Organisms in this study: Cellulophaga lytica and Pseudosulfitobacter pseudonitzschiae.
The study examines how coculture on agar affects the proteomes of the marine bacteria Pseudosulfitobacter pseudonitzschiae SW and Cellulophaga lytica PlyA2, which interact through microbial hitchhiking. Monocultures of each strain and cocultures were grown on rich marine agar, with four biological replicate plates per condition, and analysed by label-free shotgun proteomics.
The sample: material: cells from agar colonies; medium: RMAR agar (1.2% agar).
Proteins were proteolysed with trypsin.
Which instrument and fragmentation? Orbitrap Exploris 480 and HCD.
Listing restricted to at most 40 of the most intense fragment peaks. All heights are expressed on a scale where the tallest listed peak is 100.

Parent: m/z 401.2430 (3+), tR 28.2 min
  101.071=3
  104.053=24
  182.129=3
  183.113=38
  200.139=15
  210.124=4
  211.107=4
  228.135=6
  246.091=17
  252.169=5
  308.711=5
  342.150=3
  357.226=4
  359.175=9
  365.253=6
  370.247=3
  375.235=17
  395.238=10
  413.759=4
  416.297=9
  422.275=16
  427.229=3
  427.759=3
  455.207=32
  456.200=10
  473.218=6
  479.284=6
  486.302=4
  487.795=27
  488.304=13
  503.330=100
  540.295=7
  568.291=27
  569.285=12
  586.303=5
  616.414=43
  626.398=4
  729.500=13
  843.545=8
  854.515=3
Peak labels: y3 +LRK 416.297, y4 +S 503.330, y4^2 252.169, y5 +L 616.414, y5^2 308.711, y6 +L 729.500, y6^2 365.253, y7 +N 843.545, y7^2 422.275, y8^2 +M 487.795, b2 +QV 228.135, b3 +M 359.175, b4 +N 473.218, b5 +L 586.303, y4-17 486.302, y7-17^2 413.759, y8-17^2 479.284, b2-18 210.124, b2-17 211.107, b3-17 342.150, b4-18 455.207, b5-18 568.291, a1 101.071, a2 200.139, precursor-18^3 395.238, MN internal 246.091, SLR internal 357.226, Imm-M 104.053
Shortlist:
1) QVMNLLSLRK (confidence 99%)
Modified residues: none | Chemical formula: C52H96N16O14S | Precursor error: +4.9 ppm | Share of listed intensity explained: 78% | Organism: Cellulophaga lytica | Neutral mass: 1200.707 Da